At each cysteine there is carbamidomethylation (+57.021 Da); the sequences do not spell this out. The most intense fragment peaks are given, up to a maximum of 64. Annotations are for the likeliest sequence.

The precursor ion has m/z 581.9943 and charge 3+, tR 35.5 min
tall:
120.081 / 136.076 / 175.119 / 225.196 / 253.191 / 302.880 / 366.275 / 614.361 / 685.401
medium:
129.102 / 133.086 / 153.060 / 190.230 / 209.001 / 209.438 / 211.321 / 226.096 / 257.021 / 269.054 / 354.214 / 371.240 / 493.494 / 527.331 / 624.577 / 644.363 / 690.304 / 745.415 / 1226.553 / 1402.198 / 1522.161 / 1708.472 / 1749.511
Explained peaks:
mz,ion
136.076,immonium Y
175.119,y1
225.196,a2
253.191,b2
354.214,y3-NH3
366.275,b3
371.240,y3
527.331,y5
614.361,y6
644.363,b5
685.401,y7
745.415,b6
Leading candidate: (+26)-LLIYDTSNLASGVPVR
Reliability: fairly high
Modifications: an acetaldehyde adduct on the N-terminus
Monoisotopic mass: 1742.9567 Da
Matched intensity: 57%
Bond coverage: 9 of 15
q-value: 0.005
Measured neutral mass: 1742.961 Da

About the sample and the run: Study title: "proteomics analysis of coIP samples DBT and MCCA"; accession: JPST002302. Sample from Mus musculus. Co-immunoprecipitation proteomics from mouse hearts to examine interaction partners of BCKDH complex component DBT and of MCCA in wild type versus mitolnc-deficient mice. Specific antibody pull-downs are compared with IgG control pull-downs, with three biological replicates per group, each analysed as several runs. Peptides were produced with trypsin as the protease. Measured on Q Exactive (HCD).